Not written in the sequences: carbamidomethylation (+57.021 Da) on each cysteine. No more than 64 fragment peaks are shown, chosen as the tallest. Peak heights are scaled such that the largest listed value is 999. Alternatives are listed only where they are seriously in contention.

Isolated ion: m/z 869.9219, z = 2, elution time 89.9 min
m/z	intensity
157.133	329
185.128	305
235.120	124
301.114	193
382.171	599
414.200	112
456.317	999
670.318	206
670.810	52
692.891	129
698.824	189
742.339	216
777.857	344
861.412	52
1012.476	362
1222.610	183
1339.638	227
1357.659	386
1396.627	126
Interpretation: AIASGPTEPFRETPHE, 0.90
Modified residues: none; Calculated monoisotopic mass: 1737.8322 Da; Precursor mass error: -1.7 ppm; Matched intensity: 68%; Taxon: Pseudomonas putida; Neutral mass: 1737.829 Da; Residues whose order the peaks leave open: A1-I2, P6-E8, P9-T13, P14-E16
Fragment ions:
382.171,y3
1012.476,y8
1339.638,y11
670.318,y11++
1396.627,y12
698.824,y12++
742.339,y13++
777.857,y14++
185.128,b2
1357.659,b13
157.133,a2
861.412,p-NH3++
235.120,PH internal

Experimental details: Sample: Pseudomonas putida KT2440. Sample details: strain: PaW85 (KT2440 isogenic); material: whole cells; genotype: rluA deletion; medium: M9 glucose + casamino acids; time: mid-log phase. Digestion: trypsin. Instrument = LTQ Orbitrap XL.